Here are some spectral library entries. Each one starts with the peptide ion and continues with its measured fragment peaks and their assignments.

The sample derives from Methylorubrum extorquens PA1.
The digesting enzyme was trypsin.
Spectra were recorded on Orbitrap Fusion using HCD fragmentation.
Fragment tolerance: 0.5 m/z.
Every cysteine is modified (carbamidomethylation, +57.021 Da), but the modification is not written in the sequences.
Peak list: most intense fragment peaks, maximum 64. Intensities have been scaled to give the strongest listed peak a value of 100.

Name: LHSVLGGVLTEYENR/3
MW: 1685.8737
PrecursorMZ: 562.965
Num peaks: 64
120.23 71
129.18 29
131.22 16
132.18 18
147.22 22
175.15 19 y1
185.07 24
187.11 20
191.15 100
201.02 15
213.09 25
219.11 48
226.20 15
230.35 16
251.08 24
272.04 21
311.08 19
322.73 18
332.51 22
356.28 15
359.20 20
368.21 26
373.20 19
384.15 31
385.14 16
406.50 21 y6++
418.31 18 y3
433.70 22
444.40 31
445.14 26
453.27 16
488.29 28
518.70 17
523.11 16
532.15 24
545.31 23
553.94 31 b11++
557.37 62 prec-H2O+++
573.11 16
581.36 71 y4
585.52 15
601.45 43
602.53 17
626.41 34
627.47 73
628.40 24
664.45 27 b7
670.97 30
685.47 18
710.42 30 y5
714.69 22
735.55 21
748.57 34
761.27 21
763.54 49 b8
764.46 23 b8 13C
779.42 20
787.49 18 y14++
811.50 44 y6
828.34 15
888.56 19
906.52 93
907.63 58
939.84 31
Chance of being right: 99%

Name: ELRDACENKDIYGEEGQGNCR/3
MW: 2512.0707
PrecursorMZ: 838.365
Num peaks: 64
129.20 10
226.12 11
506.30 11 y4
515.12 9
542.96 16
567.49 11
569.91 9
585.30 17 b5 or y10++
601.52 11
606.27 15
607.48 58 b10-H2O++
608.16 14
616.42 87 b10++
634.26 8 y5
640.11 10
658.96 20
659.72 11
664.13 22
664.86 13
673.01 51 b11++
673.77 8
691.17 47 y6
692.14 17 y6 13C
697.92 29
718.38 11
727.31 14 b6-H2O or b19+++
740.72 15
745.19 20
746.27 12
748.19 11
753.35 17
754.36 20 b12++ or y13-H2O++
773.87 9 b13-H2O++
793.23 11
795.45 14 y20+++
796.16 16
811.72 13
820.39 44 y7
821.37 21 y7 13C
822.33 9
826.97 17
832.77 100 prec-H2O+++
833.90 13
874.48 26 b7
898.12 12
940.83 12 b16++
949.51 27 y8
950.41 8 y8 13C
988.50 23 b8
989.39 28 y9-NH3
1005.58 13
1006.50 64 y9
1007.45 39 y9 13C
1008.42 10
1031.08 11
1116.53 8 b9
1117.64 8
1169.53 63 y10
1170.57 31 y10 13C
1171.48 8
1282.58 17 y11
1283.63 24
1397.58 14 y12
1398.44 9 y12 13C
Chance of being right: 99%